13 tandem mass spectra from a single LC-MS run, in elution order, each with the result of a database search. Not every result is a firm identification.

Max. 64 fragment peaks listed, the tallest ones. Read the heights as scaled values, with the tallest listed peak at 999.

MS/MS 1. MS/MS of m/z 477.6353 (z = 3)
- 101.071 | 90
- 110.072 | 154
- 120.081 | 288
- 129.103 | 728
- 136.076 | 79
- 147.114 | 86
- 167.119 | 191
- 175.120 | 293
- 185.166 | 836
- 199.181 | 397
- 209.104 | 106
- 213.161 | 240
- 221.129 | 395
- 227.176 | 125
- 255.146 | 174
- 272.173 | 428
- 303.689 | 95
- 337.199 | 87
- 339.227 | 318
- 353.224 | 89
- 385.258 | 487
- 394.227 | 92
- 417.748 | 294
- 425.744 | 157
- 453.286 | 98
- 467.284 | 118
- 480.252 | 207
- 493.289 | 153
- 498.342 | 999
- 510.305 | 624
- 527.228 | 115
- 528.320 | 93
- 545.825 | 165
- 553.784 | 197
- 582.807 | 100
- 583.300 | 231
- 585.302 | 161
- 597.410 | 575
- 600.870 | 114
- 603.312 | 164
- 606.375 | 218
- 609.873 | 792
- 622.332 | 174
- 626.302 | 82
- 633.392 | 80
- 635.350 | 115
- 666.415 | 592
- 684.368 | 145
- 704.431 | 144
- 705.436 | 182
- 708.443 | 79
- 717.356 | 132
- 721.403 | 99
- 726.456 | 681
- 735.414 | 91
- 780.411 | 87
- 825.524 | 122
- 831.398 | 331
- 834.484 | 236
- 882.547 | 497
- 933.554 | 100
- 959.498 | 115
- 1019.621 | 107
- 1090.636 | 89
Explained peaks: no assignments
Match: not identified
Precursor neutral mass: 1429.884 Da

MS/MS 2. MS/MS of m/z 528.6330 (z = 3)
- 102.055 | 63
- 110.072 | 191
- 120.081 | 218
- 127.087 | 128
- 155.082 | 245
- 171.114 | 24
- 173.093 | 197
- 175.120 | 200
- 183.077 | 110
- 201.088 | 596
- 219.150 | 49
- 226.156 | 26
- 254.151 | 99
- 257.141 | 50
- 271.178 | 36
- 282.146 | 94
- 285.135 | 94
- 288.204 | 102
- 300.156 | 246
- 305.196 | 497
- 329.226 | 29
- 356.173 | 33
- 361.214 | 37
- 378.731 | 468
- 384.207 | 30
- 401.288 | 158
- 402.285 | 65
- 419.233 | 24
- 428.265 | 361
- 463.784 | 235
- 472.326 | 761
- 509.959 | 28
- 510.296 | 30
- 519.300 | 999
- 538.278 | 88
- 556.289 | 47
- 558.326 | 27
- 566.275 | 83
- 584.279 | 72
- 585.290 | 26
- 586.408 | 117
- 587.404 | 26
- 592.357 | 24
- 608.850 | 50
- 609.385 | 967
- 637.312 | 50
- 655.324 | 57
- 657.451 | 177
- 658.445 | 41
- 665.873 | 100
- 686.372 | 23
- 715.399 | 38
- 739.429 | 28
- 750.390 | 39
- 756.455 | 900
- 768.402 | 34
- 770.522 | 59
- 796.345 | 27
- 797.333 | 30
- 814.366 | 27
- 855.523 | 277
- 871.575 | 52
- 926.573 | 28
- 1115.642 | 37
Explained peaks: {"imm. E": 102.055, "a2+": 127.087, "b2+": 155.082, "y1+": 175.120, "a3+": 226.156, "b3+": 254.151, "y6++": 329.226, "y3+": 402.285, "y10++": 558.326, "b6+": 584.279, "y5+": 586.408, "y11++": 608.850, "y6+": 657.451, "y12++": 665.873, "y13++": 715.399, "y7+": 770.522, "b8-H2O+": 796.345, "b8-NH3+": 797.333, "b8+": 814.366, "y8+": 871.575, "y10+": 1115.642}
Match: GPVNTN[Deamidated]ETIALAVKR [98%]
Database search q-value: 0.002; Precursor neutral mass: 1582.877 Da

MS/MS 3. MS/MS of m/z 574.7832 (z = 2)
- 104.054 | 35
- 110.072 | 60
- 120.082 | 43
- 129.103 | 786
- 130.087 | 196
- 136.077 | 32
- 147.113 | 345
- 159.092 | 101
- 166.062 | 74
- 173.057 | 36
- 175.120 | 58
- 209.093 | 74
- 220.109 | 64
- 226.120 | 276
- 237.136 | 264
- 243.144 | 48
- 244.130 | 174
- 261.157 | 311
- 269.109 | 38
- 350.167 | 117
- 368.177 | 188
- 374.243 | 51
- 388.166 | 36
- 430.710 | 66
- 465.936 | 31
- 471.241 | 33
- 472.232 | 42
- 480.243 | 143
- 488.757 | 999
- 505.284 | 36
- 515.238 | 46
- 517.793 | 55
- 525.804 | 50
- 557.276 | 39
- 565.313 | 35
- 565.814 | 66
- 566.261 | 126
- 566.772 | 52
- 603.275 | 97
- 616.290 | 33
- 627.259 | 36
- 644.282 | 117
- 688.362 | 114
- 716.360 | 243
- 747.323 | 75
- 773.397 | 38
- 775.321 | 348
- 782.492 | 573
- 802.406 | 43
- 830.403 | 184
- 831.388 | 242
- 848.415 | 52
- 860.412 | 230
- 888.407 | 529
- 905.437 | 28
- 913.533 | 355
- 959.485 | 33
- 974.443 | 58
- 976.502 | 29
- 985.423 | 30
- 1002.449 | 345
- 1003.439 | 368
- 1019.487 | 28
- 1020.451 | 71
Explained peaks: {"imm. M": 104.054, "y1-H2O+": 129.103, "y1-NH3+": 130.087, "y1+": 147.113, "imm. W": 159.092, "b2+": 173.057, "y2-H2O+": 243.144, "y2-NH3+": 244.130, "y2+": 261.157, "y3+": 374.243, "b6++": 388.166, "WRE internal": 472.232, "y7-NH3++": 480.243, "y7++": 488.757, "y4+": 505.284, "b4+": 515.238, "WREM internal": 603.275, "a5+": 616.290, "b5-NH3+": 627.259, "b5+": 644.282, "a6+": 747.323, "y6-NH3+": 773.397, "b6+": 775.321, "a7+": 860.412, "b7+": 888.407, "y7-NH3+": 959.485, "y7+": 976.502, "b8-NH3+": 985.423, "b8+": 1002.449}
Match: GDWREMLNK [99%]
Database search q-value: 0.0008; Precursor neutral mass: 1147.552 Da

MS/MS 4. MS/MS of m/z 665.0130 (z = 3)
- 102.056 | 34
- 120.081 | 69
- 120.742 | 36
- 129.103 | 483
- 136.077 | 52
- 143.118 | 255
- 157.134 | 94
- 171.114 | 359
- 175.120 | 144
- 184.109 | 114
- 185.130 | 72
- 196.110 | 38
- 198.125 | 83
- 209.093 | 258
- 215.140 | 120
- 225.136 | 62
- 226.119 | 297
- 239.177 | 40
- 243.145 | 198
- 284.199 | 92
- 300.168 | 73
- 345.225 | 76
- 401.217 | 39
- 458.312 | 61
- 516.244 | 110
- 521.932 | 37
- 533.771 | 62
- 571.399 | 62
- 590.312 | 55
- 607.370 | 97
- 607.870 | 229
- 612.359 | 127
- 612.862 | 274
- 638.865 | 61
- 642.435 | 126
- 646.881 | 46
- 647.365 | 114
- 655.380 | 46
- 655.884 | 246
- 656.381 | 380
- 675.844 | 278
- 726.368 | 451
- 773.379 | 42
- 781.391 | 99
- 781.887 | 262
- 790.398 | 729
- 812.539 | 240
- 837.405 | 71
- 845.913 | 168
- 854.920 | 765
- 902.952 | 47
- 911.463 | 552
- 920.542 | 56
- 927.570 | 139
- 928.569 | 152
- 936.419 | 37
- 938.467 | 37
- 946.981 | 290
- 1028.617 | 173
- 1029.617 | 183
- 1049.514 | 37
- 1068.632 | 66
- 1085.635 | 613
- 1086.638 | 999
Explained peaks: {"imm. E": 102.056, "imm. Y": 136.077, "a2+": 143.118, "AL-CO internal": 157.134, "b2+": 171.114, "y1+": 175.120, "AL internal": 185.130, "b3+": 284.199, "y8++": 533.771, "y9++": 590.312, "y11++": 675.844, "y12++": 726.368, "y13-H2O++": 781.391, "y13-NH3++": 781.887, "y13++": 790.398, "y14-H2O++": 845.913, "y14++": 854.920, "y15-NH3++": 902.952, "y15++": 911.463, "y7-NH3+": 936.419, "y16-NH3++": 938.467, "y16++": 946.981, "y8-NH3+": 1049.514}
Match: VALEQTGNILENYSRER at M+1 [99%]
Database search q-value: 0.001; Precursor neutral mass: 1992.017 Da (M+1 peak)

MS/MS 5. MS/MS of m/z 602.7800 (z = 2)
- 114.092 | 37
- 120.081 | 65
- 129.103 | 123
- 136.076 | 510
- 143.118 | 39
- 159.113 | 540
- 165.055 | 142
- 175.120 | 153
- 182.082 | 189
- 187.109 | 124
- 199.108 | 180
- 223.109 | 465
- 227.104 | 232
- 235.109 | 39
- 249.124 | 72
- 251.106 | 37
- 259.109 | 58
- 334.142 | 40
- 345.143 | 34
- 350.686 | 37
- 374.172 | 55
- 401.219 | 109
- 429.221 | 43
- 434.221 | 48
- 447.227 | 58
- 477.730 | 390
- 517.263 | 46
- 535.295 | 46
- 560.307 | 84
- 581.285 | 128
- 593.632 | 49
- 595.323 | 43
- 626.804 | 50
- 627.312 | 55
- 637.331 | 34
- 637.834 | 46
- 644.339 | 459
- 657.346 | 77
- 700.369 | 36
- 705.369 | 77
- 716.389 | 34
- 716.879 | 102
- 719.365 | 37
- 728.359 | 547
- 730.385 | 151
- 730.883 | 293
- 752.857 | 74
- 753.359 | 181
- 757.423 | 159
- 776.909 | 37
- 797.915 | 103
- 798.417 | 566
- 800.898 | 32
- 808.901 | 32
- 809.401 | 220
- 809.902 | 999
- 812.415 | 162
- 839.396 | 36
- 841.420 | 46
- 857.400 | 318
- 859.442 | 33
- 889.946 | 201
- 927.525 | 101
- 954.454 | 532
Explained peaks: {"imm. F": 120.081, "imm. Y": 136.076, "y1+": 175.120, "a2+": 223.109, "b2+": 251.106, "PEF internal": 374.172, "y3+": 434.221, "y7++": 477.730, "y4+": 581.285, "y5+": 728.359, "y6-H2O+": 839.396, "y6+": 857.400, "y7+": 954.454}
Match: SYPEFFMQR [99%]
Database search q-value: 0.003; Precursor neutral mass: 1203.545 Da

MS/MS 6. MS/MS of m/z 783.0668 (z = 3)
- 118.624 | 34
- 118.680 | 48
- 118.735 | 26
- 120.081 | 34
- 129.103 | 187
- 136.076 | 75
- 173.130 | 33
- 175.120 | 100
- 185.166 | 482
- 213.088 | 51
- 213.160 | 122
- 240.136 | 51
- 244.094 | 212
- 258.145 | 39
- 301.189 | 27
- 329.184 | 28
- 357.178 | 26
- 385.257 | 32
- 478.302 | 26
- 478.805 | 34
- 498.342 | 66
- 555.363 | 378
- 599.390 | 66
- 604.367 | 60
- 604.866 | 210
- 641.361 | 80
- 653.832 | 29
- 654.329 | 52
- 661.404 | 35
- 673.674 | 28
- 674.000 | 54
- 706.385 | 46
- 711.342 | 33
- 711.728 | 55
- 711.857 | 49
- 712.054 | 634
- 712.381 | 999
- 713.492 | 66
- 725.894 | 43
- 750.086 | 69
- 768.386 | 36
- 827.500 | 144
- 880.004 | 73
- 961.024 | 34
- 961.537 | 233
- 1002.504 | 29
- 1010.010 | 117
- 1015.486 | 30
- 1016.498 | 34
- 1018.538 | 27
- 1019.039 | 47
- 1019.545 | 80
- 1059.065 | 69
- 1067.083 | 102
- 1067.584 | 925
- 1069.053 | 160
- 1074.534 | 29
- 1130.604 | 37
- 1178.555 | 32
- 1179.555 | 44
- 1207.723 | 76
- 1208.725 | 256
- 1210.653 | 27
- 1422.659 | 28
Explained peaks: {"imm. F": 120.081, "a2+": 173.130, "y1+": 175.120, "b3-H2O+": 240.136, "b3+": 258.145, "a4+": 301.189, "b4+": 329.184, "y9+": 1002.504, "y18++": 1010.010, "y10+": 1130.604}
Match: ISGAPGMFDVQ[Deamidated]IKQNGNLATER [50%]
Precursor neutral mass: 2346.179 Da

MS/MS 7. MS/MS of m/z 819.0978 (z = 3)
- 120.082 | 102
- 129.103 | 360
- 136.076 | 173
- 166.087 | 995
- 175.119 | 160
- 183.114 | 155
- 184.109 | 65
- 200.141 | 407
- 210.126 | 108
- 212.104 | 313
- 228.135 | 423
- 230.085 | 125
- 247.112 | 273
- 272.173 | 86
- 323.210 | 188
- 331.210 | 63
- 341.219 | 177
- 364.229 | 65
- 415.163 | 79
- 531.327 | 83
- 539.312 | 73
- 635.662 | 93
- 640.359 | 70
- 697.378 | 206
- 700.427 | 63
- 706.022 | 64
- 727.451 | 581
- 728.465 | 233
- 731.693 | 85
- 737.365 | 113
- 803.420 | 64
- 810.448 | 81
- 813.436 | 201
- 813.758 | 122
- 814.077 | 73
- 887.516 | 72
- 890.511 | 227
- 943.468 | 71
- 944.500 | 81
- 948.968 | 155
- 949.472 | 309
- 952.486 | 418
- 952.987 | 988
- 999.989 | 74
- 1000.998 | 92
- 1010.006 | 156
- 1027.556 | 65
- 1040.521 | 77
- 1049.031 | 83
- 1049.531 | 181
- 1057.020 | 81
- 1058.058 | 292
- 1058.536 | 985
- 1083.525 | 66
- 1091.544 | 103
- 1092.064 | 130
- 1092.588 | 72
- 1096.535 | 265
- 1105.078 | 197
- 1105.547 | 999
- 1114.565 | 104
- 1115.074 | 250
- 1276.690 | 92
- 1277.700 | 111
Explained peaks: {"imm. Y": 136.076, "y1+": 175.119, "a2+": 200.141, "b2-H2O+": 210.126, "b2+": 228.135, "b3-H2O+": 323.210, "b3+": 341.219, "y7++": 364.229, "PW[Oxidation]D internal": 415.163, "y5+": 531.327, "y7+": 727.451, "y8+": 890.511, "y16-H2O++": 943.468, "y16++": 952.486, "y17-NH3++": 1000.998, "y18-H2O++": 1049.031, "y18-NH3++": 1049.531, "b19++": 1091.544, "y19++": 1114.565, "y19++ iso1": 1115.074, "y11+": 1276.690, "y11+ iso1": 1277.700}
Match: QVLPNPW[Oxidation]DNVEEKYPVGSIVR [35%]
Precursor neutral mass: 2454.272 Da

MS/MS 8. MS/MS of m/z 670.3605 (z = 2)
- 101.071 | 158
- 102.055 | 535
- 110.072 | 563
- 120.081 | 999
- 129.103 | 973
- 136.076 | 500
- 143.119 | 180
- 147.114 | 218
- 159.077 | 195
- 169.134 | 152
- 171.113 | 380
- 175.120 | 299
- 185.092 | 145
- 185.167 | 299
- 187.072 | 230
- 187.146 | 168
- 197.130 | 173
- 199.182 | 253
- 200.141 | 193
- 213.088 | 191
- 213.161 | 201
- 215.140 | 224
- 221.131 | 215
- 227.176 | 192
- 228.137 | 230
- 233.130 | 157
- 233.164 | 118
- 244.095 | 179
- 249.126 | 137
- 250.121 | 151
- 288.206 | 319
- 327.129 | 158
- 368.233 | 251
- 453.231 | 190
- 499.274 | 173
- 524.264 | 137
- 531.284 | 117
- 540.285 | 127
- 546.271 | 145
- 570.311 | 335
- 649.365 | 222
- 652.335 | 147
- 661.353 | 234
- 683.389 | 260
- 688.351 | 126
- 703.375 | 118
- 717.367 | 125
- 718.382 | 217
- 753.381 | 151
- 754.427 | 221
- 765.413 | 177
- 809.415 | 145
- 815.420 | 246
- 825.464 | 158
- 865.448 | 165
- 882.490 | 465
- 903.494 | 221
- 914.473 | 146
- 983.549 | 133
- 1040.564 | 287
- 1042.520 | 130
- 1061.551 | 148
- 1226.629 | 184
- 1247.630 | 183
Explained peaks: {"imm. E": 102.055, "imm. H": 110.072, "a2+": 143.119, "b2+": 171.113, "y2-H2O+": 213.161, "GEG internal": 244.095, "y3+": 368.233, "LAMH internal": 453.231, "y4+": 499.274, "b12-H2O++": 546.271, "y5+": 570.311, "p-H2O++": 661.353, "y6+": 683.389, "y7+": 754.427, "y8+": 825.464, "y9+": 882.490, "y10+": 983.549, "y11+": 1040.564, "y13+": 1226.629}
Match: LGEGTGAALAMHLV [99%]
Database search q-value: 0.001; Precursor neutral mass: 1338.706 Da

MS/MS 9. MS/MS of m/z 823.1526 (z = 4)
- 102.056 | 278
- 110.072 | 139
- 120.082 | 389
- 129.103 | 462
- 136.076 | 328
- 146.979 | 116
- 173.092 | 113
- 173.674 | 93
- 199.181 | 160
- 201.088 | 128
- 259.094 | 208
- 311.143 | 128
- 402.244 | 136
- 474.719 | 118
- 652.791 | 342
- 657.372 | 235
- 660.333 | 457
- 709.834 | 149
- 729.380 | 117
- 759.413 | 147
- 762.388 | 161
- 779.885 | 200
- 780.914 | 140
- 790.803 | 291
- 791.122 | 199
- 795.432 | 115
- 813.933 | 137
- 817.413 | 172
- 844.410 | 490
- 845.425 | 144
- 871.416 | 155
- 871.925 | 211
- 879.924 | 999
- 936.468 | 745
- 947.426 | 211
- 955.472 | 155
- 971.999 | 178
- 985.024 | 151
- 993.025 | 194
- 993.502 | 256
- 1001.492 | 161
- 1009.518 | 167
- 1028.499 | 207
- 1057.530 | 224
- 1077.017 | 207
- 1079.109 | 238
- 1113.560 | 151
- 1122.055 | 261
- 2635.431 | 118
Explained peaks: {"a1+": 102.056, "y1-H2O+": 129.103, "a2+": 173.092, "b2+": 201.088, "EE internal": 259.094, "b12++": 652.791, "y7+": 660.333, "y8+": 759.413, "y15++": 779.885, "y16++": 844.410, "y17-NH3++": 871.416, "y17-NH3++ iso1": 871.925, "y17++": 879.924, "y18++": 936.468, "b9+": 947.426, "y20++": 1057.530, "y21++": 1122.055}
Match: EAKGDLM[Oxidation]DAVEEILAETNRENANVGNSPSAK at M+1 [90%]
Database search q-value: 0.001; Precursor neutral mass: 3288.581 Da (M+1 peak)

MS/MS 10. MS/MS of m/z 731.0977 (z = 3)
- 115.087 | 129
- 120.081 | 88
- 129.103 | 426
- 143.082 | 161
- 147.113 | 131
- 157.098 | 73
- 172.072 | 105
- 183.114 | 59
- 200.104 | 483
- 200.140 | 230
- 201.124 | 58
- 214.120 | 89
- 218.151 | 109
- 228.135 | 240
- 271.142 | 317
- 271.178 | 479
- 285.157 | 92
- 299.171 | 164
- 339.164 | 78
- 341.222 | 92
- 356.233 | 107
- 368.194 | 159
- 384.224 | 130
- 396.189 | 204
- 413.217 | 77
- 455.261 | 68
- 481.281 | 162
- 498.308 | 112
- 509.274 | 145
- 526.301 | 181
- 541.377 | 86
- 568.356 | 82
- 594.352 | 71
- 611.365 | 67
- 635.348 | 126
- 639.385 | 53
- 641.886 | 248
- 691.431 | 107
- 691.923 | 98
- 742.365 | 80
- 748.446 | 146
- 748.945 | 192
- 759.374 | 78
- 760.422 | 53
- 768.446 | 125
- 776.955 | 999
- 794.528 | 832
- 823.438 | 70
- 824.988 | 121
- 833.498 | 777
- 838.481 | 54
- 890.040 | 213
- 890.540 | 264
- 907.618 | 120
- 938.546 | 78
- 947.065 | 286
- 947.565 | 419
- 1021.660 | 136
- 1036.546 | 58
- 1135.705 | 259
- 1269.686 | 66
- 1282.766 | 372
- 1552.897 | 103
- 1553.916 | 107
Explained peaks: {"a2+": 115.087, "imm. F": 120.081, "y1-H2O+": 129.103, "b2+": 143.082, "y1+": 147.113, "GV internal": 157.098, "GN internal": 172.072, "b3+": 200.104, "y2-H2O+": 200.140, "y2-NH3+": 201.124, "VN internal": 214.120, "y2+": 218.151, "NL internal": 228.135, "GVN internal": 271.142, "a4+": 271.178, "LGN internal": 285.157, "b4+": 299.171, "NLL internal": 341.222, "GVNL internal": 384.224, "b5-NH3+": 396.189, "b5+": 413.217, "a6+": 498.308, "b6-NH3+": 509.274, "b6+": 526.301, "y5+": 541.377, "y10++": 568.356, "b7+": 639.385, "y11++": 641.886, "y12++": 691.431, "y13++": 748.446, "y13++ iso1": 748.945, "y14-NH3++": 768.446, "y14++": 776.955, "y7+": 794.528, "y15-NH3++": 824.988, "y15++": 833.498, "y16++": 890.040, "y16++ iso1": 890.540, "y8+": 907.618, "y17-NH3++": 938.546, "y17++": 947.065, "y17++ iso1": 947.565, "y9+": 1021.660, "y10+": 1135.705, "y11+": 1282.766, "y14+": 1552.897}
Match: AAGVNLLGNVFNNIPRPLLAK [99%]
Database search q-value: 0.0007; Precursor neutral mass: 2190.271 Da

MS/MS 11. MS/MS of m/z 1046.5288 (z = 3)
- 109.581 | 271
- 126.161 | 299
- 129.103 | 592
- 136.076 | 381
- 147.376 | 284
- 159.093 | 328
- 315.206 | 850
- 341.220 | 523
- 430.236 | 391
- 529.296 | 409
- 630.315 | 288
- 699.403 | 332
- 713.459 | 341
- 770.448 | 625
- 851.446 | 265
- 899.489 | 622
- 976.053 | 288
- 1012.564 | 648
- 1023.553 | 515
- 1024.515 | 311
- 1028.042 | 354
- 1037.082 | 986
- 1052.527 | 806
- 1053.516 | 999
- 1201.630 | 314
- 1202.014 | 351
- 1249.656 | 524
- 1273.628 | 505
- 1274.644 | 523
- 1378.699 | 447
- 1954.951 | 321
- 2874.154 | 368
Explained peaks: {"y2++": 109.581, "y1-H2O+": 129.103, "imm. Y": 136.076, "y3+": 315.206, "AGIV internal": 341.220, "y4+": 430.236, "y5+": 529.296, "y7+": 699.403, "y8+": 770.448, "b9-H2O+": 851.446, "y9+": 899.489, "y10+": 1012.564, "y20-H2O++": 1052.527, "b12+": 1201.630, "y12+": 1274.644}
Match: VKALPDGMGFNALTGEYVN[Deamidated]M[Oxidation]IEAGIVDPAK [50%]; alternatively VKALPDGMGFN[Deamidated]ALTGEYVNM[Oxidation]IEAGIVDPAK [30%]; alternatively VKALPDGMGFNALTGEYVNM[Oxidation]IEAGIVDPAK at M+1 [10%]
The extra dalton could be deamidation or an isotope peak.
Precursor neutral mass: 3136.565 Da

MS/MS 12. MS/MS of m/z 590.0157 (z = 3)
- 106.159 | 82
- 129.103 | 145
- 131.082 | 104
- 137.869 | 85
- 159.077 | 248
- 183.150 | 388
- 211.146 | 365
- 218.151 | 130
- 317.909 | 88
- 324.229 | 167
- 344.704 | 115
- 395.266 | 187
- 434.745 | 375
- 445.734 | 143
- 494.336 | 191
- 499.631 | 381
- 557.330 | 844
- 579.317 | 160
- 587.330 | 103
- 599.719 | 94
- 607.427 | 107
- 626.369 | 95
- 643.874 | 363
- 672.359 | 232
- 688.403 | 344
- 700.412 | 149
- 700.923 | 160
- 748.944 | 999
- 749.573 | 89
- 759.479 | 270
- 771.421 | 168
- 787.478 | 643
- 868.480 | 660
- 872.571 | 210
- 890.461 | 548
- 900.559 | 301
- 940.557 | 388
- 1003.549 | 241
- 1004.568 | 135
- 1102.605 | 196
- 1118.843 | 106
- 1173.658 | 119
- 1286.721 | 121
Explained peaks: no assignments
Match: no reliable match
Precursor neutral mass: 1767.025 Da

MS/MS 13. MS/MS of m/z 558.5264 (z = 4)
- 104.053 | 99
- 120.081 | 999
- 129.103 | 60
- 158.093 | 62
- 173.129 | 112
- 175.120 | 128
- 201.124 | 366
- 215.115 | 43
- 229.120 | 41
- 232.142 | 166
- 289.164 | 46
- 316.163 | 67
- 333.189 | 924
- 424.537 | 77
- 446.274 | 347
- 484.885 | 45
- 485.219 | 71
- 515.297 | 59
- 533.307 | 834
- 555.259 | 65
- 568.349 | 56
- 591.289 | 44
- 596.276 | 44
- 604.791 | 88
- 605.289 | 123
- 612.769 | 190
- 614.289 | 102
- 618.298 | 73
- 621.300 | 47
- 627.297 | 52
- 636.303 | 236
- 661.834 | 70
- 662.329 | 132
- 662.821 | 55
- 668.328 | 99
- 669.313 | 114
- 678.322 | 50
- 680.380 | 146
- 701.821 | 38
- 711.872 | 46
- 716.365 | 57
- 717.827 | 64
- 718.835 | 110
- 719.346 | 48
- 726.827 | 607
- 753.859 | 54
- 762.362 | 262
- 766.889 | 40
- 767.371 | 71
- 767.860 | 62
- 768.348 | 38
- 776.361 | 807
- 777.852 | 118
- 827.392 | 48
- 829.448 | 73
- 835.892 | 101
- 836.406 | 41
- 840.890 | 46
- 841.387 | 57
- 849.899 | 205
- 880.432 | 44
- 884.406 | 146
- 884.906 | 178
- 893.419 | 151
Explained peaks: no assignments
Match: not identified
Precursor neutral mass: 2230.076 Da

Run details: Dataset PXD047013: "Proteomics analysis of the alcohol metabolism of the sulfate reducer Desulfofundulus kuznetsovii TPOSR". The biological source of the sample is Desulfofundulus sp. TPOSR. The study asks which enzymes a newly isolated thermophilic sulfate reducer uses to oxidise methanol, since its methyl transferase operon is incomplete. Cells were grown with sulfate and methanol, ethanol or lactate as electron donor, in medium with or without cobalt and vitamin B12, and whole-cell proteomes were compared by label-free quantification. The sample: strain: TPOSR (DSM 110707); genome: GCF_011393055.1; material: cells; treatment: lactate (20 mM) as electron donor; time: mid-exponential phase. The digesting enzyme was trypsin. Instrument = Orbitrap Exploris 480; fragmentation = HCD.